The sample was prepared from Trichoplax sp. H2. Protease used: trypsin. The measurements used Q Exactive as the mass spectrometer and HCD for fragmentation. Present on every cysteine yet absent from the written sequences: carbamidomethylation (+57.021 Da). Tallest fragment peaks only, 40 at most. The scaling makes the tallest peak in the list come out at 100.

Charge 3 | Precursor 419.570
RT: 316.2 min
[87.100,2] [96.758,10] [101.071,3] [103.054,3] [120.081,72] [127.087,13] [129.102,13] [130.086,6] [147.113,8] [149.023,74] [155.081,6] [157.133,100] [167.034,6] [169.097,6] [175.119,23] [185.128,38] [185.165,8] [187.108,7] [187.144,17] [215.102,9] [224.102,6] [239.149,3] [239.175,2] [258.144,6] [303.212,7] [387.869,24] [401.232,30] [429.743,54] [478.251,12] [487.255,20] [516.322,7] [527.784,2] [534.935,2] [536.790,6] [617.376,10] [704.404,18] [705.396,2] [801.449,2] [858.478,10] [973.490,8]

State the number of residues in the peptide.
Residue count: 12.

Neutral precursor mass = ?
The expression (m/z − 1.00728) × 3 evaluates to 1255.688 Da.

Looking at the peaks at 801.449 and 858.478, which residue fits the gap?
Gap 57.029: glycine (G), residue mass 57.021.

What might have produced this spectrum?
ALVDGPSTNVKR (high)

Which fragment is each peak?
m/z 127.09: int(GP-28)
m/z 155.08: int(GP)
m/z 157.13: a2
m/z 175.12: y1
m/z 185.13: b2
m/z 187.11: int(VD-28)
m/z 215.10: int(VD)
m/z 303.21: y2
m/z 401.23: y7^2
m/z 429.74: y8^2
m/z 478.25: y9-18^2
m/z 487.26: y9^2
m/z 516.32: y4
m/z 527.78: y10-18^2
m/z 536.79: y10^2
m/z 617.38: y5
m/z 704.40: y6
m/z 801.45: y7
m/z 858.48: y8

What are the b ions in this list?
b2.